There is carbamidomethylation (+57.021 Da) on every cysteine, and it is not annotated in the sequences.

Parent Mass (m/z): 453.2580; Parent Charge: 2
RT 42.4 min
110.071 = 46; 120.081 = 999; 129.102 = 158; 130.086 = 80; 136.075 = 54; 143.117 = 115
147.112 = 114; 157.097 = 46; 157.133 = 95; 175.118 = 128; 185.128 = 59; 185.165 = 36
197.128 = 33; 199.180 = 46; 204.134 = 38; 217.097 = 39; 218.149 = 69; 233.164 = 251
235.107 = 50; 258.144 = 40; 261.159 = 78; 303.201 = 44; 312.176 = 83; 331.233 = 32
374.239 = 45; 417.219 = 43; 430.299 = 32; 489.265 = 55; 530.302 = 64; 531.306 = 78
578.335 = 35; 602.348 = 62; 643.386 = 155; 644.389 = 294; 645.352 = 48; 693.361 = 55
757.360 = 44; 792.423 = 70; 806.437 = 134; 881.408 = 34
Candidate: VGFLDVQK (confidence 98%)
Modified residues: none | Formula: C42H68N10O12 | Theoretical neutral mass: 904.5018 Da | Precursor mass error: -0.4 ppm | Share of listed intensity explained: 52% | Backbone bonds with an ion: 6 of 7 | From protein: Nuclear pore membrane glycoprotein 210-like (LOC116290837, A0A6P8HDP3) | Residues: 301-308 | Precursor neutral mass: 904.501 Da | Order not shown by the fragments: V6-Q7
Annotation: 120.08 is imm F; 129.10 is a2; 130.09 is y1-NH3; 147.11 is y1; 157.10 is b2; 233.16 is FL-CO internal; 258.14 is y2-NH3; 261.16 is FL internal; 374.24 is y3; 489.27 is y4; 602.35 is y5; 806.44 is y7

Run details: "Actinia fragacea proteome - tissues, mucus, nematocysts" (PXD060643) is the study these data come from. Sample organism: Actinia fragacea. Experimental condition: material: nematocysts; extract: SDT buffer protein extract, trypsin digest. The digest was prepared with trypsin. Measured on Q Exactive HF.